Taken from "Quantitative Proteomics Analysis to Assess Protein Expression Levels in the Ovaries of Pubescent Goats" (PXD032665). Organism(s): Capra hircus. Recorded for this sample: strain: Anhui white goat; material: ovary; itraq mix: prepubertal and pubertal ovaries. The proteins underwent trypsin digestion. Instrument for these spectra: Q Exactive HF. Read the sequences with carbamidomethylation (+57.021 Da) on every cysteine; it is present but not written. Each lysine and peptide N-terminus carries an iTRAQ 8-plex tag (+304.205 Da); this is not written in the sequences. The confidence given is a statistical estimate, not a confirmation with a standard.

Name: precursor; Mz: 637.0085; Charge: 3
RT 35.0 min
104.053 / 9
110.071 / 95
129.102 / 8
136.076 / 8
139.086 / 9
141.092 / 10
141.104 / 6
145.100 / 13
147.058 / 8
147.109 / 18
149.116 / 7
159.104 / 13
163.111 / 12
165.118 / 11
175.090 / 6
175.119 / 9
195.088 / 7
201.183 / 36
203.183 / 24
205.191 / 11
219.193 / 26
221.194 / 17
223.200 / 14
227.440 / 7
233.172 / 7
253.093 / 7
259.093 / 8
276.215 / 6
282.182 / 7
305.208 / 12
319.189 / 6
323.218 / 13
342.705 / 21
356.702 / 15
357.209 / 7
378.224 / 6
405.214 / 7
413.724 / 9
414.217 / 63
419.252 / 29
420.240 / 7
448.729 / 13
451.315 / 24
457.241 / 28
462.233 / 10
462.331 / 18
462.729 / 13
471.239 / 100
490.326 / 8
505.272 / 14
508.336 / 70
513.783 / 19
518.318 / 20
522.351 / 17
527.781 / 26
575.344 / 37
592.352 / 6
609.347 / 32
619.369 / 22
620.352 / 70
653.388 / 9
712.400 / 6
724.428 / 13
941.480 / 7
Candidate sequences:
* NVGHNN[Deamidated]LMAMAK [uncertain, 55%]
* NVGHN[Deamidated]NLMAMAK [uncertain, 45%]
Too few site-determining ions to place the modification firmly.
Protein: Uncharacterized protein (LOC102189753, A0A452FKE5) | Position in protein: 1191-1202 | Observed mass: 1908.004 Da
Matched peaks, taking the likeliest candidate: 451.315 is y1 | 522.351 is y2 | 653.388 is y3 | 724.428 is y4 | 419.252 is b1 | 518.318 is b2 | 575.344 is b3 | 712.400 is b4 | 356.702 is b4++ | 413.724 is b5++ | 941.480 is b6 | 471.239 is b6++ | 527.781 is b7++ | 405.214 is b5-NH3++ | 462.233 is b6-H2O++ | 462.729 is b6-NH3++ | 490.326 is a2 | 104.053 is immonium M | 110.071 is immonium H | 305.208 is cleaved tag